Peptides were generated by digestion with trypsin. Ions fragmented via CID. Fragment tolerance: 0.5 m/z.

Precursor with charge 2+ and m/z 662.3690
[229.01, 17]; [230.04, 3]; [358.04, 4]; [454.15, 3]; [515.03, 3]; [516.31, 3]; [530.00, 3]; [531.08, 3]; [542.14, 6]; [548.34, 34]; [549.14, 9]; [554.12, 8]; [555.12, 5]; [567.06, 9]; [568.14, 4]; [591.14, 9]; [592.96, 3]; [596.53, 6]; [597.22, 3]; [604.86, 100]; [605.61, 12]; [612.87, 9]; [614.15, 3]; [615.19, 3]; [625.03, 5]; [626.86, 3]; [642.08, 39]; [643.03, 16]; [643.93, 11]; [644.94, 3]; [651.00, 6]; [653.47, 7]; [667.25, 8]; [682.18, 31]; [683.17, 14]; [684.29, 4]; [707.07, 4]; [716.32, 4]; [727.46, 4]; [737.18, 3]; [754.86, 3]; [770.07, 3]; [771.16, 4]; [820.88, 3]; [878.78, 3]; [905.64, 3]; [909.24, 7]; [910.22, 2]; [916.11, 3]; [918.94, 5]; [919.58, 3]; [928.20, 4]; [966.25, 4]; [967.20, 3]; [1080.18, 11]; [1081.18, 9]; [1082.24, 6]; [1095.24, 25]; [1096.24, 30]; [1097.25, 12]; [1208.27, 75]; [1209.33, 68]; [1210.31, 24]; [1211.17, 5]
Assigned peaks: y6 at 682.18, y8 +NI at 909.24, b5 at 642.08, b6 +E at 771.16, b5-NH3 at 625.03, y2 or b2 at 229.01, y9^2 or b9^2 at 548.34, y10^2 or b10^2 at 604.86, b9 or y9 at 1095.24, y10 or b10 at 1208.27, b5 iso1 at 643.03, y6 iso1 at 683.17, y8 iso1 at 910.22
Best candidate: DIWNIEPVKLP
ID confidence: 75%
Next best: IDWNIEPVKLP [15%]
Neutral mass: 1322.723 Da